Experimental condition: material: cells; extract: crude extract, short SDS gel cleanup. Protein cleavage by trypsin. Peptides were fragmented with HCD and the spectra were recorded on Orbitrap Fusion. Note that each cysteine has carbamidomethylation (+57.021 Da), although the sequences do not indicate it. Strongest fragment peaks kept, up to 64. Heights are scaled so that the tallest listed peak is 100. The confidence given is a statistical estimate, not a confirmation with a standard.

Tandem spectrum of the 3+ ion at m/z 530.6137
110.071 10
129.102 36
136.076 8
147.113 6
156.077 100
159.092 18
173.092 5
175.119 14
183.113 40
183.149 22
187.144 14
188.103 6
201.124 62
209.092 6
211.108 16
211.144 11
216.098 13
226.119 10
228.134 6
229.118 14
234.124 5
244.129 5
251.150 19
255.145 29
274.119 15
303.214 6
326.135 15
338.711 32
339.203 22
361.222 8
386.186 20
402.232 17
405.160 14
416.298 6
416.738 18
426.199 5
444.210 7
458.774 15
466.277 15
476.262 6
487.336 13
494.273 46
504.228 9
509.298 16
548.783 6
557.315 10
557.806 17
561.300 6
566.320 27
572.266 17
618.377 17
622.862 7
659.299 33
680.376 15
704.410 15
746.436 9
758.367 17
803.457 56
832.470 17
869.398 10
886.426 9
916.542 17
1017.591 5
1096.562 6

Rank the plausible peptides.
DKLHPLQVSWMVH (99%)

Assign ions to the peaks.
110.071: immonium H; 156.077: y1; 159.092: immonium W; 226.119: b2-H2O; 244.129: b2; 255.145: y2; 339.203: b3-H2O; 386.186: y3; 405.160: internal SWM; 416.738: b7(2+); 466.277: b8(2+); 476.262: b4-H2O; 494.273: b4; 504.228: internal VSWM; 548.783: y9(2+); 572.266: y4; 659.299: y5; 704.410: b6; 758.367: y6; 832.470: b7; 869.398: y7-NH3; 886.426: y7; 1096.562: y9